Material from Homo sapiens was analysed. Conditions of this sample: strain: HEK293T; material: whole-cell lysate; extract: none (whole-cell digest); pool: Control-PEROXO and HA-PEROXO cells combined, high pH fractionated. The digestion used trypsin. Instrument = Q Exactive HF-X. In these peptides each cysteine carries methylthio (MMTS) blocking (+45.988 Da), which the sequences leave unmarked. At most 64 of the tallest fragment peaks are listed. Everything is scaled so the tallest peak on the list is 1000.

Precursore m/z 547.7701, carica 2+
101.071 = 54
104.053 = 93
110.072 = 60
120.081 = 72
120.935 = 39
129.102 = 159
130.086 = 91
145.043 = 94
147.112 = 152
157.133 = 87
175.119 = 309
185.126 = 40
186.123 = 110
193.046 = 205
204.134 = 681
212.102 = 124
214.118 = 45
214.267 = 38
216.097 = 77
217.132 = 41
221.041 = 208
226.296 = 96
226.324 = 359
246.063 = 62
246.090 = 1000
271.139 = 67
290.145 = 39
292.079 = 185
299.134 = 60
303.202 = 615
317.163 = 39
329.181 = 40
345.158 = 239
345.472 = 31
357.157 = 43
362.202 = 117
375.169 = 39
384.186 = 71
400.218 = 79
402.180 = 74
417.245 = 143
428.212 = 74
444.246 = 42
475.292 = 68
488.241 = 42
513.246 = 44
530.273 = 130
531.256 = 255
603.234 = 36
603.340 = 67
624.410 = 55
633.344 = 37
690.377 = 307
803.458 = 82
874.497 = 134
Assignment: ACALSQINTK
Probability correct: 0.99
Chemical formula: C44H79N13O15S2; Mass error: -0.3 ppm; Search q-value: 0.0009; Observed mass: 1093.526 Da; Residues whose order the peaks leave open: A1-C2, N8-T9
Fragment assignments:
147.112	y1
362.202	y3
475.292	y4
603.340	y5
690.377	y6
803.458	y7
874.497	y8
221.041	b2
292.079	b3
129.102	y1-18
130.086	y1-17
603.234	b6-17
193.046	a2
329.181	LSQ internal
400.218	ALSQ internal
101.071	Q immonium